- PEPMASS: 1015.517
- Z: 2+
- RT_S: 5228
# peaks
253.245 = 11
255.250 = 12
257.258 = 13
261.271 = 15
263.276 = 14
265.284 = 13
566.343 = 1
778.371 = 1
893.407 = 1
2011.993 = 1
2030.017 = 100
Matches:
1) [+304.2071]-SC[+57.0215]PEDAAVC[+57.0215]AVDK[+304.2071] (prob. 90%)
Matched intensity: 57%; Bonds covered: 3 of 12; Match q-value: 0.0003; Order not fixed by the main ion series: S1-E4, A6-V11, D12-K13
Labelled peaks: y2 (566.343), b4 (778.371), b5 (893.407), p (2030.017)

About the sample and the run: The sample material stems from Cricetulus griseus. Sample details: run type: fraction series; strain: CHO-K1 GS; material: cells; extract: tryptic peptides, high pH reversed-phase fraction; fraction: fraction 1. The protease here was trypsin. Source instrument: timsTOF Pro.